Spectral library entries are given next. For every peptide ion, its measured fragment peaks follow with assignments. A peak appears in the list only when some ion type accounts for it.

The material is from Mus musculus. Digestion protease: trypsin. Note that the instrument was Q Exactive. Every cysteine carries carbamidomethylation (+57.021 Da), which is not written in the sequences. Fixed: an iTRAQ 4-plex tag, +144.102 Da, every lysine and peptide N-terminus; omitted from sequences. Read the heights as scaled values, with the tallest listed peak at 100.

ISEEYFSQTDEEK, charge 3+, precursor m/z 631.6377
101.071 7 imm(Q)
120.081 78 imm(F)
136.076 48 imm(Y)
145.109 52 whole tag
216.098 8 internal-SQ
217.082 8 internal-SE
230.198 10 a1
258.193 18 b1
291.215 78 y1
345.225 11 b2
402.246 19 y2-H2O
420.257 28 y2
474.268 29 b3
531.289 19 y3-H2O
549.300 24 y3
575.317 14 a4
603.308 100 b4
664.328 33 y4
738.379 18 a5
765.375 33 y5
766.375 65 b5
876.408 9 y6-NH3
913.443 10 b6
980.464 6 y7
Conf.: 0.99

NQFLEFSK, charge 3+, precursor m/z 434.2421
102.055 8 imm(E)
120.081 100 imm(F)
145.109 11 whole tag
215.139 1 internal-LE-CO
231.156 1 a1
243.134 2 internal-LE
259.152 19 b1
274.189 3 y1-NH3
291.215 41 y1
359.217 10 a2
360.239 4 y2-H2O
378.247 70 y2
387.211 67 b2
506.285 27 a3
517.254 2 b3-NH3
525.316 29 y3
534.280 48 b3
619.371 3 a4
636.348 12 y4-H2O
647.364 11 b4
654.359 9 y4
776.407 4 b5
Conf.: 0.99

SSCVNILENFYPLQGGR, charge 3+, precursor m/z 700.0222
120.081 29 imm(F)
136.076 30 imm(Y)
145.108 9 whole tag
158.092 5 y1-NH3
175.119 19 y1
183.149 9 internal-PL-CO
211.144 8 internal-PL
215.139 4 internal-LE-CO
226.082 4 internal-EN-H2O
232.141 4 b1
243.134 7 internal-LE
244.093 5 internal-EN
289.162 8 y3
314.182 7 y6^2
339.202 6 internal-PLQ
417.220 10 y4
479.205 19 b3
530.306 10 y5
550.277 5 a4
578.273 21 b4
610.332 10 y6-NH3
627.357 85 y6
664.321 4 a5
692.316 100 b5
773.396 4 y7-NH3
777.408 8 a6
790.422 28 y7
805.400 52 b6
918.487 8 b7
937.492 10 y8
1047.529 8 b8
1051.531 15 y9
1180.577 13 y10
Conf.: 0.99

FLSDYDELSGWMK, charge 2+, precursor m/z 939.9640
120.081 19 imm(F)
136.076 22 imm(Y)
145.109 100 whole tag
159.092 32 imm(W)
244.108 7 internal-GW
245.077 6 internal-DE
264.182 19 a1
279.097 8 internal-DY
291.214 99 y1
292.177 49 b1
358.162 6 internal-DEL
405.262 11 b2
422.255 65 y2
464.302 5 a3
474.282 12 b3-H2O
492.294 7 b3
589.313 14 b4-H2O
607.321 50 b4
665.358 25 y4
752.387 31 y5
770.383 10 b5
865.474 5 y6
885.411 20 b6
994.513 9 y7
1014.455 20 b7
1196.552 5 b9-H2O
Conf.: 0.99

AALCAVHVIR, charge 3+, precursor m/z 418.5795
110.071 95 imm(H)
133.043 36 imm(C(cam))
145.108 26 whole tag
158.092 13 y1-NH3
175.119 86 y1
185.165 16 internal-VI-CO
188.150 8 a1
209.140 49 internal-VH-CO
213.160 10 internal-VI
216.146 20 b1
237.134 61 internal-VH
259.187 6 a2
262.669 51 y4^2
271.176 16 y2-NH3
287.183 54 b2
288.203 41 y2
308.172 8 internal-AVH
336.202 9 internal-VHV
350.219 8 internal-HVI
370.244 5 y3-NH3
372.273 32 a3
387.271 79 y3
400.267 100 b3
407.239 5 internal-AVHV
507.302 17 y4-NH3
524.330 99 y4
532.303 24 a4
560.298 51 b4
603.341 5 a5
623.399 23 y5
631.335 33 b5
694.436 18 y6
730.405 8 b6
854.466 18 y7
Conf.: 0.99